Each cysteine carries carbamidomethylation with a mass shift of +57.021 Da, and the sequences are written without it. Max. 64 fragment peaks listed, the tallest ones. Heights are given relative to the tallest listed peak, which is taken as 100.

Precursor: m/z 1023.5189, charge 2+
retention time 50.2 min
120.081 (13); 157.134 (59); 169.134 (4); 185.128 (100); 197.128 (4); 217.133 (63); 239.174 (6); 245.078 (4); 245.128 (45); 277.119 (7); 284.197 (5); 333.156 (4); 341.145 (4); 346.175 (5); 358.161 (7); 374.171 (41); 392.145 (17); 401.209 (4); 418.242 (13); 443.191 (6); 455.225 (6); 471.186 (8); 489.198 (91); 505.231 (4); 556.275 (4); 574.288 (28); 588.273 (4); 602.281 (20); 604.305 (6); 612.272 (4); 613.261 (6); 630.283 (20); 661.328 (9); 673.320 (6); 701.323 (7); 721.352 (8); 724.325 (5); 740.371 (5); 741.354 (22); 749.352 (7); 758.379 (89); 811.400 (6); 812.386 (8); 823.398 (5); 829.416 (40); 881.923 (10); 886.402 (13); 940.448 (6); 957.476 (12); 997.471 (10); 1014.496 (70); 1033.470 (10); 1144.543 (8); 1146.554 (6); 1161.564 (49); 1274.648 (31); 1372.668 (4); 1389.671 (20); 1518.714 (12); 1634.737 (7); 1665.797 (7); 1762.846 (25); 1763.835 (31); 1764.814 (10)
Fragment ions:
mz,ion
120.081,Imm-F
157.134,a2
169.134,VP-CO internal
185.128,b2
197.128,VP internal
217.133,PF-CO internal
245.078,ED internal
245.128,PF internal
277.119,FE internal
284.197,b3
333.156,FGQ internal
341.145,PGGE internal
358.161,EDL internal
374.171,PFE internal
392.145,FED internal
418.242,y3
489.198,PFED internal
505.231,FEDL internal
602.281,PFEDL internal
604.305,y5
612.272,PGGERD internal
661.328,y6
740.371,y7-H2O
741.354,y7-NH3
749.352,PFEDLF internal
758.379,y7
811.400,y8-H2O
812.386,y8-NH3
829.416,y8
881.923,y16²⁺
940.448,y9-NH3
957.476,y9
997.471,y10-NH3
1014.496,y10
1144.543,y11-NH3
1161.564,y11
1274.648,y12
1389.671,y13
1518.714,y14
1665.797,y15
1762.846,y16
1763.835,y16 M+1
Match: ALVPFEDLFGQAPGGERDK
Reliability: 99%
Modifications: none
Chemical formula: C92H140N24O29
Monoisotopic mass: 2045.0218 Da
Intensity explained: 85%
Measured neutral mass: 2045.023 Da
Stretches of unproven order: A1-L2, G15-E16, R17-K19

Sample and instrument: Sample details: run type: standard. Ions fragmented via HCD. These are synthetic peptides, not a digest.